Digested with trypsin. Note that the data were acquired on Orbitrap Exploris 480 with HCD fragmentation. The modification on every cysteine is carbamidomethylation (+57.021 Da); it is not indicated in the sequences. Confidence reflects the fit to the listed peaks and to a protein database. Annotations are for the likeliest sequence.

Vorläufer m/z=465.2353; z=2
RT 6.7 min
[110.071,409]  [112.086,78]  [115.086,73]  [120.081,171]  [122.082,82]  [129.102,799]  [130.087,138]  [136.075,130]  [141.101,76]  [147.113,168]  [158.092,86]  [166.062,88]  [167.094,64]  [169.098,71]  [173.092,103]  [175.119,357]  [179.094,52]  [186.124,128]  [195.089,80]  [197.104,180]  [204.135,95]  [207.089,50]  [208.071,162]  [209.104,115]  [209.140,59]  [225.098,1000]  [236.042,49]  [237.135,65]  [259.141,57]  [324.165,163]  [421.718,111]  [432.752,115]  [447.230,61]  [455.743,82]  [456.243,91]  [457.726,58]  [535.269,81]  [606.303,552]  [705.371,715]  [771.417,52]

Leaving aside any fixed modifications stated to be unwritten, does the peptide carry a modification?
The answer is no.

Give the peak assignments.
ion	m/z
imm H	110.071
imm R-NH3	112.086
y_1-NH3	158.092
y_1	175.119
a_2	197.104
b_2-H2O	207.089
HV-CO internal	209.140
b_2	225.098
HV internal	237.135
y_2-NH3	259.141
b_3	324.165
y_7^2	421.718
y_4	535.269
y_5	606.303
y_6	705.371

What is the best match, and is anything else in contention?
1. SHVAQMTR [99%]

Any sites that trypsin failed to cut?
Zero.

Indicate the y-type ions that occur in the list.
y1, y4, y5, y6 and y7.

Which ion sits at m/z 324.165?
It is b_3 at m/z 324.165: the first 3 residues (SHV), charge 1+.